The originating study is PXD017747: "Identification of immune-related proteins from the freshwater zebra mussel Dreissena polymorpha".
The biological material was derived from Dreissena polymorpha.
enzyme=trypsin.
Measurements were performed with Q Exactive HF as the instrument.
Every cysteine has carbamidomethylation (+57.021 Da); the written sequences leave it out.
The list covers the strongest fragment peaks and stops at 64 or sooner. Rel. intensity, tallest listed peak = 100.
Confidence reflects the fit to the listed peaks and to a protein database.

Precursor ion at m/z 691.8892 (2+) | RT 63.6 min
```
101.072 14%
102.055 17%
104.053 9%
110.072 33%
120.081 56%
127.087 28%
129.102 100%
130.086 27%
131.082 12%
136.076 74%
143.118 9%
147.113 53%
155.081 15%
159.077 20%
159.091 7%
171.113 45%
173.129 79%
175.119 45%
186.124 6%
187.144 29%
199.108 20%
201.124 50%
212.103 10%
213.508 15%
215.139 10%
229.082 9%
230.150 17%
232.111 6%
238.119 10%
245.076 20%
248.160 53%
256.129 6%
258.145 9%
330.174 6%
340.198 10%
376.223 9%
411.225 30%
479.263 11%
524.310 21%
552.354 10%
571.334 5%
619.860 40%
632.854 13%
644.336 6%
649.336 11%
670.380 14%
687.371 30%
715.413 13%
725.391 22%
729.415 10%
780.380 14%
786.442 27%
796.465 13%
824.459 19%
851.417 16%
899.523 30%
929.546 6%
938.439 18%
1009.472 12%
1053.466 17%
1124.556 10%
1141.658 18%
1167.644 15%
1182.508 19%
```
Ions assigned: y1 (147.113); y2 (248.160); y3 (411.225); y4 (524.310); y5 (687.371); y6 (786.442); y7 (899.523); y10 (1141.658); y10^2+ (571.334); y11^2+ (619.860); y1-H2O (129.102); y1-NH3 (130.086); y2-H2O (230.150); internal PGG (212.103); internal PGGK (340.198); internal LVY (376.223); internal PGGKLV (552.354); immonium Y (136.076)
Candidate peptides:
1) [+43.0058]-TPGGKLVYLYTK, 0.55
2) TPGGK[+43.0058]LVYLYTK, 0.35
Localization is not certain.
From protein: Large ribosomal subunit protein eL34 (DPMN_035855, A0A9D4MCL9); Protein positions: 25-36; Species: Dreissena polymorpha